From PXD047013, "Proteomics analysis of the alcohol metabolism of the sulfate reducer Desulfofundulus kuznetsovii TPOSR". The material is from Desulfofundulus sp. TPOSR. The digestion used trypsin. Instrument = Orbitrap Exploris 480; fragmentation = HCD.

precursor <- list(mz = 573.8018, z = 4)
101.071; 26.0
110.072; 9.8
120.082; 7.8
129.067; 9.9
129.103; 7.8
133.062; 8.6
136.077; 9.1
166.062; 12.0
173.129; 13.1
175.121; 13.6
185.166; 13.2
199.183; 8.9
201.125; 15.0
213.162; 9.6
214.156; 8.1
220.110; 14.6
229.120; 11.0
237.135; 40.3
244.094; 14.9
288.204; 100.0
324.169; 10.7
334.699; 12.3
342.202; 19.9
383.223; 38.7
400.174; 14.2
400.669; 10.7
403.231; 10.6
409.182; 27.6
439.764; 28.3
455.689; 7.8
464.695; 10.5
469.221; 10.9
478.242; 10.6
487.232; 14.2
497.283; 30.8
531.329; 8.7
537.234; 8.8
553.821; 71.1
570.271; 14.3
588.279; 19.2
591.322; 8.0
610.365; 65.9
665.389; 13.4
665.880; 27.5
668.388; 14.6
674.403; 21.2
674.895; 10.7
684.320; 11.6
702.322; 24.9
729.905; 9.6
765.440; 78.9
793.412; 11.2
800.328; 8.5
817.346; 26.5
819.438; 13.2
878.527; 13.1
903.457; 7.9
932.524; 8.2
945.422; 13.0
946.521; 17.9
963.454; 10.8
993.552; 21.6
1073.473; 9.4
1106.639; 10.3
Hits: {"VHSYTNDQQILDLPHKDLR": 0.99}
Modified residues: none | Monoisotopic mass: 2291.1658 Da | Precursor error: +5.3 ppm | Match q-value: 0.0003 | Measured neutral mass: 2291.178 Da
Peak labels:
101.071 → imm. Q
110.072 → imm. H
136.077 → imm. Y
175.121 → y1
201.125 → internal LD-CO
229.120 → internal LD
237.135 → b2
244.094 → internal DQ
288.204 → y2
324.169 → b3
334.699 → y5++
342.202 → internal ILD
383.223 → y6++
400.174 → b7-H2O++
400.669 → b7-NH3++
403.231 → y3
409.182 → b7++
439.764 → y7++
464.695 → b8-NH3++
469.221 → b4-H2O
478.242 → internal PHKD
487.232 → b4
497.283 → y8++
531.329 → y4
537.234 → b9++
553.821 → y9++
570.271 → b5-H2O
588.279 → b5
610.365 → y10++
665.389 → y11-H2O++
665.880 → y11-NH3++
668.388 → y5
674.403 → y11++
684.320 → b6-H2O
702.322 → b6
729.905 → y12-NH3++
765.440 → y6
800.328 → b7-NH3
817.346 → b7
878.527 → y7
945.422 → b8
993.552 → y8
1073.473 → b9
1106.639 → y9